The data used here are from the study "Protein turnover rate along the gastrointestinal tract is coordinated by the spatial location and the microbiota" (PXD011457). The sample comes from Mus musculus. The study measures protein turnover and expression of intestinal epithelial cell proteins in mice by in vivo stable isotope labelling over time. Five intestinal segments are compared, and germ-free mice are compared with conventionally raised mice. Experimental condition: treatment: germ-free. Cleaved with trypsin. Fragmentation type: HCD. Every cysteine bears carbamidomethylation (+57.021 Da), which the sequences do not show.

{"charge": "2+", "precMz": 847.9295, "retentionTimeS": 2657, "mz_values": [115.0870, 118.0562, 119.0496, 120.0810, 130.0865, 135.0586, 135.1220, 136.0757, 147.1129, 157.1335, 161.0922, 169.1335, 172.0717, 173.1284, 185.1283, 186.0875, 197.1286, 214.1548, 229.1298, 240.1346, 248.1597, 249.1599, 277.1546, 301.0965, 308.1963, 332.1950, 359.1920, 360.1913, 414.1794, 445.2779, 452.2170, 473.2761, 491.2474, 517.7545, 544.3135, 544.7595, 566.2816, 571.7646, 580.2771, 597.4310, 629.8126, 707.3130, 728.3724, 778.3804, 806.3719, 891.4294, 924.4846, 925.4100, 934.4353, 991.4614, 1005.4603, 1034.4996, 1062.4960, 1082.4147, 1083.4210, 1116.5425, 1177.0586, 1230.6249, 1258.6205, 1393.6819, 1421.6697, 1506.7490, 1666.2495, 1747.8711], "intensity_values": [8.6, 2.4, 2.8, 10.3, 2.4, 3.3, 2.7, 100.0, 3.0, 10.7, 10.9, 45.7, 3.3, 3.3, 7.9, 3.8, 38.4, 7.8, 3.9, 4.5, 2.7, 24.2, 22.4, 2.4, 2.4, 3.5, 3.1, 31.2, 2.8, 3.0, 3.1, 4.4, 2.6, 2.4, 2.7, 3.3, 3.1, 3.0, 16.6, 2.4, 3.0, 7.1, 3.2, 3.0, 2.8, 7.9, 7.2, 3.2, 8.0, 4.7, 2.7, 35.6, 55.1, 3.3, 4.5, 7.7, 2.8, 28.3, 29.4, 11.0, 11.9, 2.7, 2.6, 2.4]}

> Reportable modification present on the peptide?
No modification to report.

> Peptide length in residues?
Residues: 17.

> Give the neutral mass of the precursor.
Evaluating 2 × (m/z − 1.00728) gives 1693.844 Da.

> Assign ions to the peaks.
{"y2 +AA": 161.09, "b2 +GN": 172.07, "b6": 707.31, "b7 +V": 806.37, "b9 +GA": 934.44, "b10 +G": 991.46, "b11 +A": 1062.50, "b12^2 +P": 580.28, "b13 +V": 1258.62, "b13^2": 629.81, "b14 +Y": 1421.67, "y15-NH3": 1506.75, "b12-NH3^2": 571.76, "a7": 778.38, "a11": 1034.50, "a13": 1230.62, "a14": 1393.68, "GAG internal": 186.09, "PVY internal": 360.19, "PVYL internal": 473.28, "PVYLA internal": 544.31, "immonium Y": 136.08}

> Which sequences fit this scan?
GNYSERVGAGAPVYLAA, almost certain

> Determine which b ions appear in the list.
b2, b6, b7, b9, b10, b11, b12, b13 and b14.